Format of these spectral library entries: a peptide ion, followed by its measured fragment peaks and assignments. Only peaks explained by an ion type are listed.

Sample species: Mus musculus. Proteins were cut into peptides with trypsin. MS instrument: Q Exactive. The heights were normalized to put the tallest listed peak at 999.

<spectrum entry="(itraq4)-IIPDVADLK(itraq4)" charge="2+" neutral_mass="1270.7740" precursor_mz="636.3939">
<peak_mz>145.108 183.149 185.091 201.123 211.144 213.087 229.118 230.198 258.193 291.214 312.156 326.171 343.283 371.277 383.191 404.299 451.257 498.217 519.325 583.359 590.363 611.302 689.432 804.456 868.486 883.501 901.511 1014.597</peak_mz>
<y>564 47 49 35 50 171 52 217 675 723 108 30 49 169 55 999 43 159 240 65 193 40 264 107 31 61 885 100</y>
<ann>"intact tag" "int. IP-CO" "int. PD-CO" "int. DL-CO" "int. IP" "int. PD" "int. DL" "a(1)" "b(1)" "y(1)" "int. PDV" "int. IPD" "a(2)" "b(2)" "int. PDVA" "y(2)" "y(7)++" "int. PDVAD" "y(3)" "b(4)" "y(4)" "int. PDVADL" "y(5)" "y(6)" "b(7)" "y(7)-H2O" "y(7)" "y(8)"</ann>
</spectrum>
Match confidence: very high

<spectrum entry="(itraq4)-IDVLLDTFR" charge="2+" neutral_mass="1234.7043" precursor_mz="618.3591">
<peak_mz>120.081 145.108 158.092 175.119 201.123 213.160 215.104 221.128 227.176 229.118 230.198 249.123 258.193 305.161 322.187 328.186 342.202 345.225 373.221 405.224 406.206 423.235 441.271 444.294 454.279 472.289 521.236 538.263 585.374 634.321 651.347 698.460 747.403 764.431 813.485 863.499 961.499 978.526</peak_mz>
<y>378 509 137 658 52 37 45 101 47 55 130 60 163 163 87 159 50 100 814 35 79 999 61 148 43 574 69 178 358 37 434 77 39 442 157 678 53 929</y>
<ann>"imm F" "intact tag" "y(1)-NH3" "y(1)" "int. LD-CO" "int. VL" "int. DV" "int. TF-CO" "int. LL" "int. LD" "a(1)" "int. TF" "b(1)" "y(2)-NH3" "y(2)" "int. DVL" "int. LLD" "a(2)" "b(2)" "y(3)-H2O" "y(3)-NH3" "y(3)" "int. DVLL" "a(3)" "b(3)-H2O" "b(3)" "y(4)-NH3" "y(4)" "b(4)" "y(5)-NH3" "y(5)" "b(5)" "y(6)-NH3" "y(6)" "b(6)" "y(7)" "y(8)-NH3" "y(8)"</ann>
</spectrum>
Match confidence: very high

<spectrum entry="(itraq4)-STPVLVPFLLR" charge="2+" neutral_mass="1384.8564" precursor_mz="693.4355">
<peak_mz>120.081 145.109 158.093 169.133 175.119 197.128 199.180 204.146 217.134 227.175 232.141 233.165 245.128 261.159 271.176 288.203 298.175 305.193 310.212 315.178 333.189 344.198 358.212 384.261 409.280 411.260 471.297 501.315 529.311 548.355 614.401 628.381 642.394 645.408 727.450 741.464 744.477 857.561 956.629 1036.656 1053.681 1154.729</peak_mz>
<y>273 147 28 91 298 123 19 104 51 20 310 19 120 23 62 60 28 127 171 67 167 32 167 50 44 26 58 52 160 18 32 184 186 453 30 92 175 265 138 27 999 176</y>
<ann>"imm F" "intact tag" "y(1)-NH3" "int. PV-CO" "y(1)" "int. PV" "int. LL-CO" "a(1)" "int. PF-CO" "int. LL" "b(1)" "int. FL-CO" "int. PF" "int. FL" "y(2)-NH3" "y(2)" "int. TPV" "a(2)" "int. PVL" "b(2)-H2O" "b(2)" "int. VPF" "int. PFL" "y(3)-NH3" "int. PVLV" "int. TPVL" "int. PFLL" "a(4)" "b(4)" "y(4)" "a(5)" "y(5)-NH3" "b(5)" "y(5)" "y(6)-NH3" "b(6)" "y(6)" "y(7)" "y(8)" "y(9)-NH3" "y(9)" "y(10)"</ann>
</spectrum>
Match confidence: very high

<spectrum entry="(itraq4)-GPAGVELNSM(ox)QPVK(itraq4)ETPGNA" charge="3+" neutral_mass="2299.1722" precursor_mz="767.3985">
<peak_mz>101.071 145.108 174.135 187.071 202.130 204.098 228.134 269.125 341.145 342.225 358.172 370.221 427.242 469.325 498.314 503.295 526.310 598.368 627.359 655.351 699.414 854.488 882.482 951.500 969.516 1056.586</peak_mz>
<y>80 533 108 99 184 97 78 187 114 127 408 253 726 100 230 73 618 196 95 999 205 59 266 134 189 101</y>
<ann>"imm Q" "intact tag" "a(1)" "y(2)-NH3" "b(1)" "y(2)" "int. AGV" "int. PGN" "y(4)-NH3" "a(3)" "y(4)" "b(3)" "b(4)" "int. PVK(itraq4)" "a(5)" "int. K(itraq4)ET" "b(5)" "int. PVK(itraq4)E" "a(6)" "b(6)" "int. PVK(itraq4)ET" "a(8)" "b(8)" "b(9)-H2O" "b(9)" "y(9)"</ann>
</spectrum>
Match confidence: very high

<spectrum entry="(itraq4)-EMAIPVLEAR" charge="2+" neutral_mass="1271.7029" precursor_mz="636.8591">
<peak_mz>102.055 145.108 158.093 169.134 175.119 197.129 215.139 229.130 243.134 246.156 274.152 310.212 358.171 377.197 405.193 439.257 448.235 471.257 476.230 488.283 510.293 561.320 587.352 589.315 667.378 684.405 686.370 785.435 797.487 868.525 999.567</peak_mz>
<y>43 343 79 64 341 121 51 75 44 608 302 59 29 44 285 95 121 34 825 30 49 99 31 242 103 999 29 43 146 212 378</y>
<ann>"imm E" "intact tag" "y(1)-NH3" "int. PV-CO" "y(1)" "int. PV" "int. LE-CO" "y(2)-NH3" "int. LE" "y(2)" "b(1)" "int. IPV" "y(3)-NH3" "a(2)" "b(2)" "int. PVLE" "a(3)" "y(4)-NH3" "b(3)" "y(4)" "int. PVLEA" "a(4)" "y(5)" "b(4)" "y(6)-NH3" "y(6)" "b(5)" "b(6)" "y(7)" "y(8)" "y(9)"</ann>
</spectrum>
Match confidence: very high